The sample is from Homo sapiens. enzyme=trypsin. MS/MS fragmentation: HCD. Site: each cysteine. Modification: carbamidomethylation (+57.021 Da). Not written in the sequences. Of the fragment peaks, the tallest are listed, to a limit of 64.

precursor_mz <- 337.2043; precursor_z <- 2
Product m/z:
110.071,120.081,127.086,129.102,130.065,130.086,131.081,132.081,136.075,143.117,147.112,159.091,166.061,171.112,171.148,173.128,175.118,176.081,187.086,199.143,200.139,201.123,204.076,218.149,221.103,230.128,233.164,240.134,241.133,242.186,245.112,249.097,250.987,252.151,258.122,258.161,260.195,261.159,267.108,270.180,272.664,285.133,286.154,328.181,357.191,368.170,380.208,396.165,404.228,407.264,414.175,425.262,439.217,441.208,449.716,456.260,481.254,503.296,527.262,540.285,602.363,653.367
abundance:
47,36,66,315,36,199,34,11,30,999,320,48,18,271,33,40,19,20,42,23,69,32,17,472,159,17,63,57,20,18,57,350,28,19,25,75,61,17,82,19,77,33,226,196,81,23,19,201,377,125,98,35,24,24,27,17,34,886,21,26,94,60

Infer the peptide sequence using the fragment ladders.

Given a precursor m/z of 337.2043 and a charge of 2+, the neutral mass equals 672.394 Da.

y-ion ladder, read starting at the C-terminus, from H2O plus a proton (19.018):
y1 147.112: +128.094 = K
y2 218.149: +71.037 = A
y3 404.228: +186.079 = W
y4 503.296: +99.068 = V
y5 602.363: +99.067 = V
Mass difference, last y ion to MH+: 71.04 = A

b fragments, read from the N-terminus, starting with one proton (1.007):
b2 171.112: +170.105 = a gap that may be A + V, or G + L/I (this step gives no order)
b3 270.180: +99.068 = V
b4 456.260: +186.080 = W
Beyond the last b ion, up to the whole peptide (MH+, less water): 199.13 = a gap that may be A + K (this step gives no order)

The matched peptide reads AVVWAK and has a calculated mass of 672.396 Da.

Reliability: 0.98
What each peak is: a2 = 143.117 | y4 = 503.296 | y2 = 218.149 | y3 = 404.228 | y1 = 147.112 | y1-H2O = 129.102 | b2 = 171.112 | int VW = 286.154 | y1-NH3 = 130.086 | y5 = 602.363 | int VWA = 357.191 | int VW-CO = 258.161 | y2-H2O = 200.139 | imm(W) = 159.091 | int VV-CO = 171.148 | y2-NH3 = 201.123 | int WA = 258.122 | int VV = 199.143 | y4++ = 252.151 | b3 = 270.180 | a3 = 242.186 | int WA-CO = 230.128 | b4 = 456.260